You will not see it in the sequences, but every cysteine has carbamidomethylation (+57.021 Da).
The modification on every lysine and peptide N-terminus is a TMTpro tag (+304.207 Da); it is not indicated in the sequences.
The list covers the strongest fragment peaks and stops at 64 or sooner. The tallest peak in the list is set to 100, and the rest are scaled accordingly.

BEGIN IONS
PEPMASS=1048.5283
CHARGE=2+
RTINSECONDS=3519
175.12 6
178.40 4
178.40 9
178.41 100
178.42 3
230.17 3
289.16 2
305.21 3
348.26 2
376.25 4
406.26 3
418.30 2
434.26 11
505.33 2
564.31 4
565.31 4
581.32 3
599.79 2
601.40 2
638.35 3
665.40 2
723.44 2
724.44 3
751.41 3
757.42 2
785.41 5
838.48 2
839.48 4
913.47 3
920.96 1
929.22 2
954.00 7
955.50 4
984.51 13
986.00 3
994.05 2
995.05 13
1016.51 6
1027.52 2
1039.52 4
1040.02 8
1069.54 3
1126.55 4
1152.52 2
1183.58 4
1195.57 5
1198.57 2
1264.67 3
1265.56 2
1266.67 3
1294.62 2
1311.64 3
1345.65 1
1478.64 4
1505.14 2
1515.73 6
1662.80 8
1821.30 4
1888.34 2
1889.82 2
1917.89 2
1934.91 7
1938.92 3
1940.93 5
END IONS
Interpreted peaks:
175.12	y1 +R
289.16	y2 +N
565.31	y4 +YI
751.41	y6 +SV
955.50	y8 +GF
1069.54	y9 +N
1183.58	y10 +N
1311.64	y11 +Q
1515.73	y13 +GF
1662.80	y14 +F
434.26	b1 +E
581.32	b2 +F
638.35	b3 +G
785.41	b4 +F
913.47	b5 +Q
1027.52	b6 +N
1198.57	b8 +NG
1345.65	b9 +F
1294.62	y11-NH3
406.26	a1
757.42	a4
1039.52	precursor-H2O 2+
1040.02	precursor-NH3 2+
305.21	whole tag
ID: EFGFQNNGFSVYINR (99%)
Mods: only the fixed ones
Chemical formula: C90[13C]7H139N23[15N]2O27
Precursor mass error: -1.3 ppm
Backbone bonds with an ion: 12 of 14
Source protein: Nuclear protein localization protein 4 homolog (NPLOC4, Q8TAT6)
Position in protein: 36-50
Species: Homo sapiens
Measured neutral mass: 2095.042 Da
Stretches of unproven order: S10-V11, Y12-I13

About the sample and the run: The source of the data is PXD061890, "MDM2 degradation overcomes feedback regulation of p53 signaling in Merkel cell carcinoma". Sampled organism(s): Homo sapiens. Protein cleavage by trypsin. Acquisition details: instrument Orbitrap Fusion Lumos, fragmentation HCD.